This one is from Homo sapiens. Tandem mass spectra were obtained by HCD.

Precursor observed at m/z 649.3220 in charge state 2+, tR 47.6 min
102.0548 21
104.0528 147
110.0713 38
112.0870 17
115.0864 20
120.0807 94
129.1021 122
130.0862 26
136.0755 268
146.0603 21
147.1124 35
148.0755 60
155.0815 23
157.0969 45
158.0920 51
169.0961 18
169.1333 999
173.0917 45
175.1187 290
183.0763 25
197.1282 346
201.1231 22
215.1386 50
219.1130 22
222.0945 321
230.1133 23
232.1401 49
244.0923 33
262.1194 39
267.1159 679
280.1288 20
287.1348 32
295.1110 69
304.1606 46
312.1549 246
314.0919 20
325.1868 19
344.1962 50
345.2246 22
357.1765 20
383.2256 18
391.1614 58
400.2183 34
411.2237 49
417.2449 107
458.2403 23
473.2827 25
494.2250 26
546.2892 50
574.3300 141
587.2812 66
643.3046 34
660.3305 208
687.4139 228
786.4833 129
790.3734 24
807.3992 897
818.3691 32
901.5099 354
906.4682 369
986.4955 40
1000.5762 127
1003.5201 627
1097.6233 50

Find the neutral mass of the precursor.
Multiplying (m/z − 1.00728) by 2 gives a neutral mass of 1296.629 Da.

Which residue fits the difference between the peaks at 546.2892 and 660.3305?
The distance between the peaks is 114.0413, which fits the residue mass of asparagine (N), 114.0429.

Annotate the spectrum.
y1 +R (175.1187); y2 +E (304.1606); y3 +L (417.2449); y4 +E (546.2892); y5 +N (660.3305); y6 +F (807.3992); y7 +V (906.4682); y8 +P (1003.5201); b2 +MY (295.1110); y1-NH3 (158.0920); y2-NH3 (287.1348); y3-NH3 (400.2183); y5-NH3 (643.3046); y6-NH3 (790.3734); y8-NH3 (986.4955); a2 (267.1159); int. PV-CO (169.1333); int. PV (197.1282); int. NE (244.0923); int. FN (262.1194); int. PVF (344.1962); int. NEL (357.1765); int. FNE (391.1614); int. PVFN (458.2403); int. PVFNE (587.2812); immonium E (102.0548); immonium M (104.0528); immonium R-NH3 (112.0870); immonium F (120.0807); immonium Y (136.0755)

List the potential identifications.
1) MYPVFNELER [99%]

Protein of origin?
Programmed cell death protein 10 (PDCD10, Q9BUL8), residues 26 to 35.

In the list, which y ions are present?
y1, y2, y3, y4, y5, y6, y7 and y8.